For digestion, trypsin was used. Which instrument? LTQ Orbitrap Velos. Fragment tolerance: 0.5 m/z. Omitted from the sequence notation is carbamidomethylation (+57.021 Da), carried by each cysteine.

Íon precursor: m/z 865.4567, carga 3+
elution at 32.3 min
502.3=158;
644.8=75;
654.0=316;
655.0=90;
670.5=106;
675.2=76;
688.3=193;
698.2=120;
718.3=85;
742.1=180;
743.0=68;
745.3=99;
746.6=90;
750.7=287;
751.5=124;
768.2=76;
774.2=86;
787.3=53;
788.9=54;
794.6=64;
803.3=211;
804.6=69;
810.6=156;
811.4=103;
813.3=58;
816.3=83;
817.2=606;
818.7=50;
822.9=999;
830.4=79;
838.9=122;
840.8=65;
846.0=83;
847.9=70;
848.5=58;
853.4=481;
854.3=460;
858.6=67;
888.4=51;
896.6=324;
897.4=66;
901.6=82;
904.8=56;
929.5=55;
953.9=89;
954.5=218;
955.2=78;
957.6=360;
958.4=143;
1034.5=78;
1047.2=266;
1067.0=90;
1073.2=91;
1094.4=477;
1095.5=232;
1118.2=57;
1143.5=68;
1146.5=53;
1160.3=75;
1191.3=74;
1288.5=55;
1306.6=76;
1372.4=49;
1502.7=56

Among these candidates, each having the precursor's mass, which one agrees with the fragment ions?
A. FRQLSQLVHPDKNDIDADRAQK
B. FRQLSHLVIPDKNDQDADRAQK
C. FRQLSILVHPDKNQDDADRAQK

C. Matched b and y ions: 10 for A, 16 for B and 20 for C.

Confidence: near certain, 99%
Fragment ions:
502.3,y4
654.0,b11²⁺
688.3,y6
718.3,b12²⁺
745.3,b6
750.7,y13²⁺ or b19³⁺
774.2,b20³⁺
803.3,y7
838.9,b14²⁺
858.6,b7
896.6,b15²⁺
929.5,a8
953.9,b16²⁺
957.6,b8
958.4,b8 isotope
1047.2,b18²⁺
1094.4,b9
1095.5,b9 isotope
1143.5,y10-NH3
1288.5,y11
1306.6,b11